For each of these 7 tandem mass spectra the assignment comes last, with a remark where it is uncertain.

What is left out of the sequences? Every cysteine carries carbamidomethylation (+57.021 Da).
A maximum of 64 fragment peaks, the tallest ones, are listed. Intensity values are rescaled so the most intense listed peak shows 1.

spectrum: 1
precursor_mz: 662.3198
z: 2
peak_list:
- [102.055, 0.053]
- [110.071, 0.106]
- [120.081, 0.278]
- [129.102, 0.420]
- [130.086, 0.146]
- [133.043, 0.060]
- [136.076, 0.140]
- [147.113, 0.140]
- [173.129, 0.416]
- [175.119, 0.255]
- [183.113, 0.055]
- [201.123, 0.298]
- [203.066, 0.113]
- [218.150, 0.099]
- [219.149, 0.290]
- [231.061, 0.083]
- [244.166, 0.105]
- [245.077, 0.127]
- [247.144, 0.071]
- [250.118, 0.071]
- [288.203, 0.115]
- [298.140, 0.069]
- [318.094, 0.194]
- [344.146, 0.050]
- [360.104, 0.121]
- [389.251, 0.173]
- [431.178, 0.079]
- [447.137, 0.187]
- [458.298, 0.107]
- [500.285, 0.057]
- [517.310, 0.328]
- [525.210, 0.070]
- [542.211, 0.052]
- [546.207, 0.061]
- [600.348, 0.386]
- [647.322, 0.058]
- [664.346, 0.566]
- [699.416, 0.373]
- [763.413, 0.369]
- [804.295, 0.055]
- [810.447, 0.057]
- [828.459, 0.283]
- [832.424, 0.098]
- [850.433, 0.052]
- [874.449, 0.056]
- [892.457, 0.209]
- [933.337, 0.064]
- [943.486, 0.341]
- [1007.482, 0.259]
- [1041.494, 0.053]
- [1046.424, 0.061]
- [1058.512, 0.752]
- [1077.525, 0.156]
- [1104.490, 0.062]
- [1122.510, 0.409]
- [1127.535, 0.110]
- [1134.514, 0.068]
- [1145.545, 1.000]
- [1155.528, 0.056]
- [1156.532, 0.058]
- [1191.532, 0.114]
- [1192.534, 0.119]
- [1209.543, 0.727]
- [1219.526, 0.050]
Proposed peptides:
1. ISDDEVM[+15.9949]QTIR with an M+1 precursor - 0.99
PTMs: oxidation on M7 | Molecular formula: C53H91N15O22S | Cleavages seen: 10 of 10 | Neutral mass: 1322.625 Da (M+1 peak) | Residues the ladder does not order: none
Labelled peaks:
m/z 102.055: Imm-E
m/z 173.129: a2
m/z 175.119: y1
m/z 183.113: b2-H2O
m/z 201.123: b2
m/z 203.066: internal-SD
m/z 231.061: internal-DD
m/z 245.077: internal-DE
m/z 288.203: y2
m/z 298.140: b3-H2O
m/z 318.094: internal-SDD
m/z 344.146: internal-DEV
m/z 360.104: internal-DDE
m/z 389.251: y3
m/z 431.178: b4
m/z 447.137: internal-SDDE
m/z 500.285: y4-NH3
m/z 517.310: y4
m/z 542.211: b5-H2O
m/z 600.348: y5-CH4SO
m/z 647.322: y5-NH3
m/z 664.346: y5
m/z 699.416: y6-CH4SO
m/z 763.413: y6
m/z 828.459: y7-CH4SO
m/z 874.449: y7-H2O
m/z 892.457: y7
m/z 943.486: y8-CH4SO
m/z 1007.482: y8
m/z 1058.512: y9-CH4SO
m/z 1104.490: y9-H2O
m/z 1122.510: y9
m/z 1145.545: y10-CH4SO
m/z 1191.532: y10-H2O
m/z 1192.534: y10-H2O iso1
m/z 1209.543: y10

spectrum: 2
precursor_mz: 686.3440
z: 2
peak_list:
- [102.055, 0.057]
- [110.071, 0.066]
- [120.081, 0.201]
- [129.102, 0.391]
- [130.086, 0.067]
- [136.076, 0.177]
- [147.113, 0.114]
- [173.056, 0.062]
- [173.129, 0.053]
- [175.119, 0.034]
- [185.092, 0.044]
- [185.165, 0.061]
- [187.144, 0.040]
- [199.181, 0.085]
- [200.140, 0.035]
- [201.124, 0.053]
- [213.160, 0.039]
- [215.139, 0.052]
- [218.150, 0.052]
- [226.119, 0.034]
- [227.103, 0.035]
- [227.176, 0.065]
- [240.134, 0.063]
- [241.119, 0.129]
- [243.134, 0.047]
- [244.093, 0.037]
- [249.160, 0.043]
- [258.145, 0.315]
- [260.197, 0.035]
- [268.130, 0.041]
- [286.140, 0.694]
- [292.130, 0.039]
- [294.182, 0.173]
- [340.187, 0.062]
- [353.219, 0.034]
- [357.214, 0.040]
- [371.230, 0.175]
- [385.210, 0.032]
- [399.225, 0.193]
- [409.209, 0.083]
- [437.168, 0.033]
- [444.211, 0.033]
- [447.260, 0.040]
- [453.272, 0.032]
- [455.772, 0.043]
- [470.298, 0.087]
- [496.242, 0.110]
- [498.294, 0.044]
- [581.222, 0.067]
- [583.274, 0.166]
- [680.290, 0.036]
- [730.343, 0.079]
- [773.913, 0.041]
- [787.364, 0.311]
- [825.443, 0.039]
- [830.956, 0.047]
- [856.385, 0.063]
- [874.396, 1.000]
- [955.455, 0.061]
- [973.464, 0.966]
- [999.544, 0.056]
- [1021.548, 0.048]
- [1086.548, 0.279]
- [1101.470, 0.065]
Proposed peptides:
1. N[+0.9840]GLIVSGFSSDFK - 0.99
PTMs: deamidation on N1 | Molecular formula: C62H94N14O21 | Cleavages seen: 11 of 12 | Neutral mass: 1370.673 Da | Residues the ladder does not order: N1-G2
Labelled peaks:
m/z 120.081: Imm-F
m/z 129.102: y1-H2O
m/z 130.086: y1-NH3
m/z 147.113: y1
m/z 173.056: b2
m/z 185.165: internal-IV-CO
m/z 199.181: internal-LI-CO
m/z 213.160: internal-IV
m/z 227.176: internal-LI
m/z 258.145: a3
m/z 268.130: b3-H2O
m/z 286.140: b3
m/z 292.130: internal-SGF
m/z 294.182: y2
m/z 357.214: internal-IVSG
m/z 371.230: a4
m/z 399.225: b4
m/z 409.209: y3
m/z 437.168: internal-FSSD
m/z 470.298: a5
m/z 496.242: y4
m/z 498.294: b5
m/z 583.274: y5
m/z 730.343: y6
m/z 787.364: y7
m/z 856.385: y8-H2O
m/z 874.396: y8
m/z 955.455: y9-H2O
m/z 973.464: y9
m/z 1086.548: y10

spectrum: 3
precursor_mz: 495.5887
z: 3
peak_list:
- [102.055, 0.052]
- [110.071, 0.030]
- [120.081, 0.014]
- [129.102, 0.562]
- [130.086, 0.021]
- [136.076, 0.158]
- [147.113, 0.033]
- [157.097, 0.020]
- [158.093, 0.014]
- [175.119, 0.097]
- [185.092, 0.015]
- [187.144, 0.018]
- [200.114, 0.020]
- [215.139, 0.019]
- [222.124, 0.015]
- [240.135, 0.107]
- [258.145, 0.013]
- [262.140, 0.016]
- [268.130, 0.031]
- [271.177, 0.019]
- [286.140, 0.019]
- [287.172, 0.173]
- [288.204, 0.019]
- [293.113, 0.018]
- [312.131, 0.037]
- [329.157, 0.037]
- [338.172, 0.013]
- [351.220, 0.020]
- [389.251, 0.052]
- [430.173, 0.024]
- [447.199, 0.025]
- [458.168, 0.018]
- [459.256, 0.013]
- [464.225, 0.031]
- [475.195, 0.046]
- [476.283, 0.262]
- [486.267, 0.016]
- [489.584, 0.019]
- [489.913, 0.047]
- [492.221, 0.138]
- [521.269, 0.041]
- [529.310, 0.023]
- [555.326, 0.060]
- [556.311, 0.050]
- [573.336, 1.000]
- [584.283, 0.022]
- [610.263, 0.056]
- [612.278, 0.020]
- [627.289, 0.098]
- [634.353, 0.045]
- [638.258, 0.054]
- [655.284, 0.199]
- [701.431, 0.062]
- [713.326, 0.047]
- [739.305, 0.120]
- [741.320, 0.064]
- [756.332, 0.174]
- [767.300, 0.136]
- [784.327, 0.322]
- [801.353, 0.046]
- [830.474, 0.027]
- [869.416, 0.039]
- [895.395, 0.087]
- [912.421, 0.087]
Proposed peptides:
1. [+42.0106]-REYYEKPSTIR with an M+1 precursor - 0.99
PTMs: acetylation on the N-terminus | Molecular formula: C66H102N18O21 | Cleavages seen: 7 of 10 | Neutral mass: 1483.744 Da (M+1 peak) | Residues the ladder does not order: R1-Y4
Labelled peaks:
m/z 102.055: Imm-E
m/z 136.076: Imm-Y
m/z 158.093: y1-NH3
m/z 175.119: y1
m/z 268.130: internal-PST-H2O
m/z 271.177: y2-NH3
m/z 286.140: internal-PST
m/z 287.172: y5++
m/z 288.204: y2
m/z 351.220: y6++
m/z 389.251: y3
m/z 459.256: y4-NH3
m/z 476.283: y4
m/z 489.584: prec-NH3+++
m/z 489.913: prec-NH3+++ iso1
m/z 555.326: y5-H2O
m/z 556.311: y5-NH3
m/z 573.336: y5
m/z 701.431: y6
m/z 830.474: y7

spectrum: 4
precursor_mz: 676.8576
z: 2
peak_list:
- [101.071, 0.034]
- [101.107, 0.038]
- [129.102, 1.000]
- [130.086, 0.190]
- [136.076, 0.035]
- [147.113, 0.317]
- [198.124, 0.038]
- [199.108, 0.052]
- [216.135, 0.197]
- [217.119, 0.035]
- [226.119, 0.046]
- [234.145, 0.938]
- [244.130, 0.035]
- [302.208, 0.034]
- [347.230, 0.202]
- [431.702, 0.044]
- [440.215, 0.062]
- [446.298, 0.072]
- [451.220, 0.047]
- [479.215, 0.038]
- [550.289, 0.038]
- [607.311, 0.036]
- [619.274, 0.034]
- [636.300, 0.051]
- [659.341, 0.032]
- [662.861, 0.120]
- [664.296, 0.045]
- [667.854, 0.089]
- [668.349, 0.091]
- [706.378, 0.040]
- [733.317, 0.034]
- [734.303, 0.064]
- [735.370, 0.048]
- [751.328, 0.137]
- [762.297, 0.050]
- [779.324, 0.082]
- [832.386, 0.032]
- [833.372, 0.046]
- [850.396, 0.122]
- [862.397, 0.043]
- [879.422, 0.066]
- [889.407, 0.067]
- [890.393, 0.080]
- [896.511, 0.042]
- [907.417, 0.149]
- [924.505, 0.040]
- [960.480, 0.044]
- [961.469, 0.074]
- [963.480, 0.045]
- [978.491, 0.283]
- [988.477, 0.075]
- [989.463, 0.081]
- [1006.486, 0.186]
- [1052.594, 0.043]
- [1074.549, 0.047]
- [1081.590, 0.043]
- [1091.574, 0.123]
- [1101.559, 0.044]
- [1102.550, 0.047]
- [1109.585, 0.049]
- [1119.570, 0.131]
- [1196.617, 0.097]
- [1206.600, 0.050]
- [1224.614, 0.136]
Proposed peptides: unidentified
Neutral mass: 1351.701 Da

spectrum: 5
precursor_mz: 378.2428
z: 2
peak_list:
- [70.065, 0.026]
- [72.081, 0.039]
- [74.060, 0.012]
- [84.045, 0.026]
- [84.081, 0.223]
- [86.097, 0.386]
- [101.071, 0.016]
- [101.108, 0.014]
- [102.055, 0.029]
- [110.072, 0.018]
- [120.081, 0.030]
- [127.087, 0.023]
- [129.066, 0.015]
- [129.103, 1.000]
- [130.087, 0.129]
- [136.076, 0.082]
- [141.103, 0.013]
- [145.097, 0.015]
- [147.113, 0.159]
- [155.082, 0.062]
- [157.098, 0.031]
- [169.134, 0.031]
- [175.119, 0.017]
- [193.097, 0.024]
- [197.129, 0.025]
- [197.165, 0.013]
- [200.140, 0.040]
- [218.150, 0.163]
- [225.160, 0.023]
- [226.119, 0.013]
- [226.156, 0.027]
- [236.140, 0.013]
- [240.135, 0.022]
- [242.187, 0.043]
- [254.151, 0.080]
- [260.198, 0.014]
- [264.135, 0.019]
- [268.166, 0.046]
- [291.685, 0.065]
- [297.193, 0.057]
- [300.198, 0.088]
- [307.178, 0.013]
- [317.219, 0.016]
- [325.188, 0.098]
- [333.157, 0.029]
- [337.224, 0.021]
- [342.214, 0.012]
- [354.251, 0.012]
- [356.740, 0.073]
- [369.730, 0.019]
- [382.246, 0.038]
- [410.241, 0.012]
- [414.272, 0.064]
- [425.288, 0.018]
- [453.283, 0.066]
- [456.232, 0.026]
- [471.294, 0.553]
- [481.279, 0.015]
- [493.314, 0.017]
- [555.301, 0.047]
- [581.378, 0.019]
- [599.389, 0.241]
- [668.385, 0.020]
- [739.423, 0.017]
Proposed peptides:
1. [+42.0106]-LKGPVAK with an M+1 precursor - 0.90
PTMs: acetylation on the N-terminus | Molecular formula: C35H63N9O9 | Cleavages seen: 6 of 6 | Neutral mass: 754.471 Da (M+1 peak) | Residues the ladder does not order: none
Labelled peaks:
m/z 70.065: Imm-P
m/z 72.081: Imm-V
m/z 84.081: Imm-K-NH3
m/z 86.097: Imm-L/I
m/z 101.108: Imm-K
m/z 127.087: internal-GP-CO
m/z 129.103: y1-H2O
m/z 130.087: y1-NH3
m/z 147.113: y1
m/z 155.082: internal-GP
m/z 169.134: internal-PV-CO
m/z 197.129: internal-PV
m/z 200.140: y2-H2O
m/z 218.150: y2
m/z 254.151: internal-GPV
m/z 268.166: internal-PVA
m/z 291.685: y6-NH3++
m/z 300.198: y6++
m/z 317.219: y3
m/z 325.188: internal-GPVA
m/z 382.246: internal-KGPV
m/z 414.272: y4
m/z 471.294: y5
m/z 599.389: y6

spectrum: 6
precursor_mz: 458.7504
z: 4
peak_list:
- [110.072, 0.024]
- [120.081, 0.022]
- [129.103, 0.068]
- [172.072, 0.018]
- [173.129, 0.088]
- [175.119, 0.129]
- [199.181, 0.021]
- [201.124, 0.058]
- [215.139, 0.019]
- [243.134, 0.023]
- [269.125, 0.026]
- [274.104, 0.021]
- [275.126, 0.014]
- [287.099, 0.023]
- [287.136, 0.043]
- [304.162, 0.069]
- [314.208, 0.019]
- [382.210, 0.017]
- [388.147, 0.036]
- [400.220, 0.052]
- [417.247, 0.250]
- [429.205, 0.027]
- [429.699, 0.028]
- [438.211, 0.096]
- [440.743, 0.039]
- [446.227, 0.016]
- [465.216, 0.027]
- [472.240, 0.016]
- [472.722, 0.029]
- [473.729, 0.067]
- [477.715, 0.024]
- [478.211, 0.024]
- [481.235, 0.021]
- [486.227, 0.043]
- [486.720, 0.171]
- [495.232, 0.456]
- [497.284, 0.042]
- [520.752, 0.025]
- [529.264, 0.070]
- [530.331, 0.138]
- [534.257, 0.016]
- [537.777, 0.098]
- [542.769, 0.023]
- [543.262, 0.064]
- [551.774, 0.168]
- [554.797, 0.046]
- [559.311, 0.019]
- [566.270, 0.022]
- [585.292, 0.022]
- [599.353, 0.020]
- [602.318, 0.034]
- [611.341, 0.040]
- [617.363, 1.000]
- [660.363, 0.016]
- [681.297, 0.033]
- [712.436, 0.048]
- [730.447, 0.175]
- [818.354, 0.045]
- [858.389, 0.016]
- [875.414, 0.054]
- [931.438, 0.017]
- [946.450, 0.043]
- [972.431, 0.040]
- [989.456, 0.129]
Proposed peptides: not identified
Neutral mass: 1830.972 Da

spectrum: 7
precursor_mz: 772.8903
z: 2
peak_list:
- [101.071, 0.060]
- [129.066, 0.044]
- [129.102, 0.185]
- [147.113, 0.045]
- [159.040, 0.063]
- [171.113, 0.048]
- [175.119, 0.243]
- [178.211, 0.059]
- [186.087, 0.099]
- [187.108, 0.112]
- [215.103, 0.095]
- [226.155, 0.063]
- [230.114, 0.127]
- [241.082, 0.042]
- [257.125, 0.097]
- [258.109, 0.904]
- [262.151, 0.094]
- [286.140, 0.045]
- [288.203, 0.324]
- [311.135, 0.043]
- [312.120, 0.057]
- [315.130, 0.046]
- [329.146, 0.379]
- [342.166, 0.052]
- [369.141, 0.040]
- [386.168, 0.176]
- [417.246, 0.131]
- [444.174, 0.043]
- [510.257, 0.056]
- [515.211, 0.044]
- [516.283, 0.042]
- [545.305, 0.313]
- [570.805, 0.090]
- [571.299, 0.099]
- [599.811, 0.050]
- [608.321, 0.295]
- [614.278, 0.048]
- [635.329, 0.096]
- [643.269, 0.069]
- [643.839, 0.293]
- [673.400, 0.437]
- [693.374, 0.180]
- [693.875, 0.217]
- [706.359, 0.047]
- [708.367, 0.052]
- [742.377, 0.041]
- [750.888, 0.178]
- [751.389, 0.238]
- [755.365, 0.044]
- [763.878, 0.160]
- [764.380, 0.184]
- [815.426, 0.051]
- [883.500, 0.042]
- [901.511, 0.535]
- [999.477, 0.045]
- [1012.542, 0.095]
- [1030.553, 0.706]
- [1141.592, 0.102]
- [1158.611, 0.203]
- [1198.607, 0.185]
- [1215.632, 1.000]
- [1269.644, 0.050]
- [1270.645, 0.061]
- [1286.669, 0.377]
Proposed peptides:
1. [+42.0106]-DVAGQEEVKQELR with an M+2 precursor - 0.99
PTMs: acetylation on the N-terminus | Molecular formula: C64H107N19O25 | Cleavages seen: 11 of 12 | Neutral mass: 1543.766 Da (M+2 peak) | Residues the ladder does not order: E7-V8
Labelled peaks:
m/z 101.071: Imm-Q
m/z 129.066: internal-AG
m/z 171.113: internal-VA
m/z 175.119: y1
m/z 186.087: internal-GQ
m/z 230.114: internal-QE-CO
m/z 257.125: internal-AGQ
m/z 258.109: internal-QE
m/z 288.203: y2
m/z 315.130: internal-GQE
m/z 386.168: internal-AGQE
m/z 417.246: y3
m/z 444.174: internal-GQEE
m/z 545.305: y4
m/z 570.805: y9-H2O++
m/z 571.299: y9-NH3++
m/z 599.811: y10-NH3++
m/z 608.321: y10++
m/z 635.329: y11-NH3++
m/z 643.839: y11++
m/z 673.400: y5
m/z 693.374: y12++
m/z 693.875: y12++ iso1
m/z 883.500: y7-H2O
m/z 901.511: y7
m/z 1012.542: y8-H2O
m/z 1030.553: y8
m/z 1141.592: y9-NH3
m/z 1158.611: y9
m/z 1198.607: y10-NH3
m/z 1215.632: y10
m/z 1269.644: y11-NH3
m/z 1270.645: y11-NH3 iso1
m/z 1286.669: y11

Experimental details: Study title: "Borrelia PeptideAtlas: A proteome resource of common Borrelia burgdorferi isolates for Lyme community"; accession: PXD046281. Organism: Borreliella burgdorferi. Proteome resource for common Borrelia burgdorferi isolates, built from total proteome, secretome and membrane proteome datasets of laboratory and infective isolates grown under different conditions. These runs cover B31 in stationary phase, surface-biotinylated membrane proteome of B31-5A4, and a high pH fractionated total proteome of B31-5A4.